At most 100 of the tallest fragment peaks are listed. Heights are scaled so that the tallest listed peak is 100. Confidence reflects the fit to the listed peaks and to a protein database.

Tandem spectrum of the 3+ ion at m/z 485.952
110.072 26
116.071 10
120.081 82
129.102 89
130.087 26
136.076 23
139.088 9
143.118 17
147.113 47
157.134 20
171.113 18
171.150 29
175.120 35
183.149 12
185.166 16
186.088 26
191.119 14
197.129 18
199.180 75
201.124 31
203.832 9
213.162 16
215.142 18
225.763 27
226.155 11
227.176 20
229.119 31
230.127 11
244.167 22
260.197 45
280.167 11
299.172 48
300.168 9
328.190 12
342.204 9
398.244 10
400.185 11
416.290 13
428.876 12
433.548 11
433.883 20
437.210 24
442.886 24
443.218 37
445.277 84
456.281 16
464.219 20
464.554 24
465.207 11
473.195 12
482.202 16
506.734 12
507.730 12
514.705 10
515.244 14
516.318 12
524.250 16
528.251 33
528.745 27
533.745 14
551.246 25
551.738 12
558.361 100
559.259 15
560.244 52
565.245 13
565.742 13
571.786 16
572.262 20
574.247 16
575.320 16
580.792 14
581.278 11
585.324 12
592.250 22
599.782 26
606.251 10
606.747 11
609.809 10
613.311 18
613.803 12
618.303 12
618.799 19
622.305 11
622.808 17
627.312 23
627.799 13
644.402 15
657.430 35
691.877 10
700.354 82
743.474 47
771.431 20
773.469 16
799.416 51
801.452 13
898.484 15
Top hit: KVDIEDVVLGQLK
Probability correct: 0.50
Runners-up: KVDIEDVVLGQIK - 0.50
Measured neutral mass: 1454.834 Da
Marked peaks (top candidate):
558.36,y5
129.10,y1-H2O
445.28,y4
700.35,b6
799.42,b7
299.17,int. LGQ
147.11,y1
260.20,y2
657.43,y6
130.09,y1-NH3
456.28,b4
898.48,b8
585.32,b5

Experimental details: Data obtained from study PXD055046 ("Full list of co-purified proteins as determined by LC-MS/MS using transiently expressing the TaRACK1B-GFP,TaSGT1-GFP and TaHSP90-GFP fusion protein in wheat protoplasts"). The sample under study is from Triticum aestivum. Sample conditions: material: protoplasts; genotype: transient expression of TaSGT1-GFP; treatment: bait TaSGT1-GFP; time: 16 h after transfection; extract: immunoprecipitation eluate. Digestion was done with trypsin. Peptide fragmentation: HCD.